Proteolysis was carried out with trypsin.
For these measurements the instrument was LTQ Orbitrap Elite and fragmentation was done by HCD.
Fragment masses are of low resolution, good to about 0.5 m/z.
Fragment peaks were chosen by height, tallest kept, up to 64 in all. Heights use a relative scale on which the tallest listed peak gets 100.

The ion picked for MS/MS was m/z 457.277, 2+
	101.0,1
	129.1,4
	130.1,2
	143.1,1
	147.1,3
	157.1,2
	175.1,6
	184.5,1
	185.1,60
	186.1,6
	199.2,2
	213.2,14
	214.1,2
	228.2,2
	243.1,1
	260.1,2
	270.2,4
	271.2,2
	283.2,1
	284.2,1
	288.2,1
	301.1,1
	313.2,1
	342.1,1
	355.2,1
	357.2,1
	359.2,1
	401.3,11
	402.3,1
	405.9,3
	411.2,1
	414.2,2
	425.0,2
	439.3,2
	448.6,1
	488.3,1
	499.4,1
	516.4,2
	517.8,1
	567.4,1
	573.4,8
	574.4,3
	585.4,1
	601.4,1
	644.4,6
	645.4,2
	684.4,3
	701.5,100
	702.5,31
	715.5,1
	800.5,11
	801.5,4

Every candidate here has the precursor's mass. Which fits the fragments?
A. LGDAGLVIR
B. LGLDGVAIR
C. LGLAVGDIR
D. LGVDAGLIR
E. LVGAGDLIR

The answer is E, LVGAGDLIR.

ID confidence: 0.99
Fragment ions: y(1)-H2O at 157.1, y(1) at 175.1, a(2) at 185.1, b(2) at 213.2, y(3) at 401.3, y(3) isotope at 402.3, y(5) at 573.4, y(5) isotope at 574.4, y(6) at 644.4, y(6) isotope at 645.4, y(7)-NH3 at 684.4, y(7) at 701.5, y(7) isotope at 702.5, y(8) at 800.5, y(8) isotope at 801.5